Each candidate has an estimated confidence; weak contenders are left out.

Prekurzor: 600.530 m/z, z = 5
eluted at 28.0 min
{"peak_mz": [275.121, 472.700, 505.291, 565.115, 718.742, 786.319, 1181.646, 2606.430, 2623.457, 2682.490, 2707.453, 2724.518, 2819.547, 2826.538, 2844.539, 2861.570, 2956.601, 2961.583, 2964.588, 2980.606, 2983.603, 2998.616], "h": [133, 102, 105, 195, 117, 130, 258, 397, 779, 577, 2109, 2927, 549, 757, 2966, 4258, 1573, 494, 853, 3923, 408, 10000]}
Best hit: HHTIGGSRRAAWRRRNTLQLHRYR, tentative, 60%
Explained peaks: 275.121 -> b2; 2606.430 -> y21-NH3; 2623.457 -> y21; 2707.453 -> y22-NH3; 2724.518 -> y22; 2844.539 -> y23-NH3; 2861.570 -> y23; 2998.616 -> parent

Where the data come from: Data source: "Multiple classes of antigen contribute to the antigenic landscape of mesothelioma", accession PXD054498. The sample analysed here came from Homo sapiens. Recorded for this sample: material: pleural effusion cells; clinical group: epithelioid malignant pleural mesothelioma; extract: HLA class I peptides (W6/32 immunoprecipitation). No digest: the peptides were measured without adding a protease. Acquisition instrument: Bruker Daltonics timsTOF series.